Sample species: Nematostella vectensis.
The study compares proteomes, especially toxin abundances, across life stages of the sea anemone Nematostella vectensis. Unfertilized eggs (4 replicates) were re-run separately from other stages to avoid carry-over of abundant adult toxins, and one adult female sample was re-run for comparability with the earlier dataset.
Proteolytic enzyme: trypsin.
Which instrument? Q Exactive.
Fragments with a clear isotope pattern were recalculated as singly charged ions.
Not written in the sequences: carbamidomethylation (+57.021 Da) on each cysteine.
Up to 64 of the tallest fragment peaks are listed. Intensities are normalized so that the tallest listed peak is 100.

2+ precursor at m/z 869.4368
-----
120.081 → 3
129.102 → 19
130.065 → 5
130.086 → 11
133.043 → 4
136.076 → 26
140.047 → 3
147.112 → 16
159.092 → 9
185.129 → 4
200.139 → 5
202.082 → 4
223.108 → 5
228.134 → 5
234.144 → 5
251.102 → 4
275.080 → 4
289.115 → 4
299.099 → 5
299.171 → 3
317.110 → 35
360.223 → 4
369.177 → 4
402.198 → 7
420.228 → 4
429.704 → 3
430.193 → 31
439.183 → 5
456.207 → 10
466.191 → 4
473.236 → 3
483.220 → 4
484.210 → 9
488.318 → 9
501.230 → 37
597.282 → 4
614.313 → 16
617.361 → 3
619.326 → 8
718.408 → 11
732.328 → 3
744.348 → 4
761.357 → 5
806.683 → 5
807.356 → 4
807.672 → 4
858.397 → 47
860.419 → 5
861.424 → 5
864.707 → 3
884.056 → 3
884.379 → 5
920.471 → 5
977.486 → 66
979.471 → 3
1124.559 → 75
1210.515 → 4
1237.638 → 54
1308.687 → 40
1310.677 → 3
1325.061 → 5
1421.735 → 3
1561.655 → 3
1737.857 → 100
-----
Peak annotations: {"120.081": "F immonium", "129.102": "y1-H2O+", "130.086": "y1-NH3+", "147.112": "y1+", "185.129": "int LA", "200.139": "int NL-CO", "202.082": "int SN", "228.134": "int NL", "289.115": "a3+", "299.099": "b3-H2O+", "299.171": "int NLA", "317.110": "b3+", "360.223": "y3+", "402.198": "a4+", "430.193": "b4+", "473.236": "a5+", "483.220": "b5-H2O+", "484.210": "b5-NH3+", "488.318": "y4+", "501.230": "b5+", "597.282": "b6-NH3+", "614.313": "b6+", "617.361": "y5+", "619.326": "y11++", "718.408": "y6+", "744.348": "b7-NH3+", "920.471": "y8+", "977.486": "y9+", "1124.559": "y10+", "1237.638": "y11+", "1308.687": "y12+", "1737.857": "prec+"}
ID: DSNLALFGSDTEKNVK, probability 99%
Modifications: none
Chemical formula: C74H120N20O28
Calculated mass: 1736.8581 Da
Share of listed intensity explained: 75%
Backbone bonds with an ion: 11 of 15
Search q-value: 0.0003
Protein's organism: Nematostella vectensis